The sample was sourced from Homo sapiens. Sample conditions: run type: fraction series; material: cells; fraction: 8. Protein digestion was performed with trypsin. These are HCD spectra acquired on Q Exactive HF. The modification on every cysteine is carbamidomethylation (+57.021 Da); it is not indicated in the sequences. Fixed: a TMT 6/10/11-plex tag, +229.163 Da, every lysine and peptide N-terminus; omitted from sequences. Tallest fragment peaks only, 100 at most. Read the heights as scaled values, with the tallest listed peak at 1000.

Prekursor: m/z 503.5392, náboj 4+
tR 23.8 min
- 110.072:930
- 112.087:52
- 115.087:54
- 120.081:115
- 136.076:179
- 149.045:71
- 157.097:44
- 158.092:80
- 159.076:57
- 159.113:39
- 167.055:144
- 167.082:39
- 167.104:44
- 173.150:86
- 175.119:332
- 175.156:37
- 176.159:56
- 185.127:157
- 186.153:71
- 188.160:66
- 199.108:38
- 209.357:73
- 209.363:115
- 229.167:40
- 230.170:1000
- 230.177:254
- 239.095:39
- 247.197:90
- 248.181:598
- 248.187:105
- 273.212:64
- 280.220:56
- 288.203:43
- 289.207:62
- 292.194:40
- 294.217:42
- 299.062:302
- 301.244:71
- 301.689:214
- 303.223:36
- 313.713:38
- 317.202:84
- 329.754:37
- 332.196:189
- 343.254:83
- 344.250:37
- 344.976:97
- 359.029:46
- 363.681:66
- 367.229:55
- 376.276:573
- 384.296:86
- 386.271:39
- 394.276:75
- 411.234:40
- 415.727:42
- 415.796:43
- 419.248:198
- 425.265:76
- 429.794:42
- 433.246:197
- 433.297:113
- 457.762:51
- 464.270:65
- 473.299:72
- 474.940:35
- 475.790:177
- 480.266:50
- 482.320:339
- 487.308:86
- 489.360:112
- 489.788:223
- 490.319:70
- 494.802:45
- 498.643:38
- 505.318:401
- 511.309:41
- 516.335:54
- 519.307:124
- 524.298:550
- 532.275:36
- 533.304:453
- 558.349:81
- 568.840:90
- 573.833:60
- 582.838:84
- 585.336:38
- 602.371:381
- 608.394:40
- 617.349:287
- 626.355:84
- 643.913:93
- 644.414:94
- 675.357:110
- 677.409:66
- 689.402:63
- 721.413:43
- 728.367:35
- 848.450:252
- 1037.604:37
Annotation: 230.17: tag ion; 110.07: imm(H); 376.28: y1+; 524.30: b8-H2O++; 533.30: b8++; 505.32: y2+; 602.37: y3+; 617.35: b10-H2O++; 848.45: b6-NH3+; 489.79: b7++; 301.69: y3++; 433.25: b6++; 487.31: y2-H2O+; 582.84: b9++; 626.36: b10++; 677.41: b4+; 689.40: y4+; 573.83: y9++; 112.09: imm(R-NH3); 415.73: y6-NH3++; 386.27: b1+
Leading candidate: RPHGSTLSVSASPEK
Reliability: 99%
Lower-ranked matches: n/a
Mods: only the fixed ones | Formula: C81[13C]8H149N23[15N]2O27 | Monoisotopic mass: 2010.1264 Da | Error: +0.7 ppm | Intensity explained: 46% | Species: Homo sapiens | Measured neutral mass: 2010.128 Da